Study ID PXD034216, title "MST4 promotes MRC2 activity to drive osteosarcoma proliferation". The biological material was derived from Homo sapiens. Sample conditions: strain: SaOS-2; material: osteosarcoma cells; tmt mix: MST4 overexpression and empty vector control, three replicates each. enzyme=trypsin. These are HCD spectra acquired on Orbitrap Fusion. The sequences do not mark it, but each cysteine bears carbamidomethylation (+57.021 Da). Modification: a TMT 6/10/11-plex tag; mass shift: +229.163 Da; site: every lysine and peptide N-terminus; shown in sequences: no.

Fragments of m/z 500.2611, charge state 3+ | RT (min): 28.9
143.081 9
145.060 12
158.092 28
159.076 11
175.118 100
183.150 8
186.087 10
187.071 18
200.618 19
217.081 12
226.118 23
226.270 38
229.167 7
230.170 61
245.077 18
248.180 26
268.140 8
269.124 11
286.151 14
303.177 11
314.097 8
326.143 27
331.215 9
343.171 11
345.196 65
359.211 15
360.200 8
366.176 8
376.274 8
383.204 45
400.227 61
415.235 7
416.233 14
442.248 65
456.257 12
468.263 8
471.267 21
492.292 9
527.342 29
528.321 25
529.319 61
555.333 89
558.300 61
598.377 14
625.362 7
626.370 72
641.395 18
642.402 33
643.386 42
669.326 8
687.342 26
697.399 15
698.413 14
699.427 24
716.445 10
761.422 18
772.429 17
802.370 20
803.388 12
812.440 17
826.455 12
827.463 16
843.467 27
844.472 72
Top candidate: DPLAADESAPQR (99%)
Modified residues: only the fixed ones; Elemental formula: C60[13C]4H104N17[15N]O23; Calculated monoisotopic mass: 1497.7626 Da; Error: -0.8 ppm; Bonds covered: 11 of 11; Source protein: Protein LTV1 homolog (LTV1, Q96GA3); Observed mass: 1497.761 Da; Order taken from the database: none
Fragment ions:
  175.118 y_1
  303.177 y_2
  400.227 y_3
  200.618 y_3(2+)
  471.267 y_4
  558.300 y_5
  687.342 y_6
  802.370 y_7
  345.196 b_1
  442.248 b_2
  555.333 b_3
  626.370 b_4
  697.399 b_5
  812.440 b_6
  158.092 y_1-17
  286.151 y_2-17
  383.204 y_3-17
  669.326 y_6-18
  527.342 a_3
  598.377 a_4
  143.081 internal AA
  159.076 internal SA
  187.071 internal AD
  217.081 internal ES
  226.118 internal PQ
  245.077 internal DE
  230.170 tag ion